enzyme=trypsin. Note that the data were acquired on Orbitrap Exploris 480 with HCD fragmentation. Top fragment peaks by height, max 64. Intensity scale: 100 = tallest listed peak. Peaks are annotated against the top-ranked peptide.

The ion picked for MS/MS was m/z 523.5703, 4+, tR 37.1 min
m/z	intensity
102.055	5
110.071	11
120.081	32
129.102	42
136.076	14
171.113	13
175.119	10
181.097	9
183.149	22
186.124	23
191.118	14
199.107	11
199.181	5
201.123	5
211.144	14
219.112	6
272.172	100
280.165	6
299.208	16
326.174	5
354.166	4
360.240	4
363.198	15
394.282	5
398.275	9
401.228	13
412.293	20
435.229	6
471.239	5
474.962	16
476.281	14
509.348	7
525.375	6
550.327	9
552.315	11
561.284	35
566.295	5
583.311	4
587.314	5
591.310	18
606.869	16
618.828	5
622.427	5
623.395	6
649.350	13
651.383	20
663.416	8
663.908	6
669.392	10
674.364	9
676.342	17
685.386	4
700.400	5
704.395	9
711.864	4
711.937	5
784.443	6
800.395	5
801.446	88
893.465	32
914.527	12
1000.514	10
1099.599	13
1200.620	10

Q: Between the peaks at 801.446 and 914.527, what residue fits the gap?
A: For a gap of 113.081, the match is leucine or isoleucine (L/I), with residue mass 113.084.

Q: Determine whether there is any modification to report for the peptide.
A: Nope.

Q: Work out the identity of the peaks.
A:
y1	175.119
y3	363.198
y4	476.281
y5	591.310
y6	704.395
y7	801.446
y7(2+)	401.228
y8	914.527
y10(2+)	550.327
y11(2+)	606.869
y12(2+)	663.416
y13(2+)	711.937
y13(3+)	474.962
b7	669.392
b6-H2O	552.315
b7-H2O	651.383
a1	102.055
internal KLG	299.208
internal KLGV	398.275
internal LLGK	412.293
internal PLLGK	509.348
internal PLLGKI	622.427

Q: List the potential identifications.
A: EAAKLGVPLLGKIPLDISTR (confidence 99%)

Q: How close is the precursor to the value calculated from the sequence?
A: The expected m/z is 523.5689, making the error +2.8 ppm.